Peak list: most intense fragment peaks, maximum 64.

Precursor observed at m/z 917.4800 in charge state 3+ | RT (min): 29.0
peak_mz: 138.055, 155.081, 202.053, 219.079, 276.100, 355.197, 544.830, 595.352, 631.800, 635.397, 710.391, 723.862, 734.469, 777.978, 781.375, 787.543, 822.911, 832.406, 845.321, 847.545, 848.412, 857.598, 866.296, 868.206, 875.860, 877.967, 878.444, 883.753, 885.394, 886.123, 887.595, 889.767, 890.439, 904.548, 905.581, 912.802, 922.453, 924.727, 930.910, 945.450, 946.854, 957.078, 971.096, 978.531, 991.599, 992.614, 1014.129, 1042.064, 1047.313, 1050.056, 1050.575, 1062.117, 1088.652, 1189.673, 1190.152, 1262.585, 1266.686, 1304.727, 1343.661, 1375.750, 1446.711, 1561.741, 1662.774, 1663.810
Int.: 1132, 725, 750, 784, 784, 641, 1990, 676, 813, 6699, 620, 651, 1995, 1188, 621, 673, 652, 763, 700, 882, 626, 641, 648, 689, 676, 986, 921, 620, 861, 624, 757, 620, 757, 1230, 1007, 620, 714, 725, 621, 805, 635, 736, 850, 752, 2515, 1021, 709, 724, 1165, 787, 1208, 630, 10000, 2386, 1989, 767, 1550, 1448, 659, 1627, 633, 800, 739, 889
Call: AM[Oxidation]GPPPTPHFNVLADTPSGLVPLHLR
Assignment confidence: confident, 99%
Molecular formula: C125H196N34O34S
Precursor mass error: -7.0 ppm
Source protein: SWI/SNF complex subunit SMARCC1 (SMARCC1, Q92922)
Residues: 547-572
Organism: Homo sapiens
Neutral mass: 2749.418 Da
Order not fixed by the main ion series: A1-M2, P4-T7, P8-V12, S18-G19, P22-R26
Peak labels: 155.081 (b2-CH4SO), 219.079 (b2), 276.100 (b3), 355.197 (int. PSGL), 544.830 (y10 2+), 595.352 (y11 2+), 631.800 (b12 2+), 635.397 (y5), 723.862 (b14 2+), 734.469 (y6), 781.375 (b15 2+), 847.545 (y7), 991.599 (y9), 1042.064 (y19 2+), 1088.652 (y10), 1262.585 (b12), 1266.686 (y24 2+), 1304.727 (y12), 1375.750 (y13), 1446.711 (b14), 1561.741 (b15), 1662.774 (b16)

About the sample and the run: The sample was taken from Homo sapiens. Conditions of this sample: run type: fraction series; strain: HEK293; material: cells; fraction: 20. The technique used to fragment the peptides was HCD.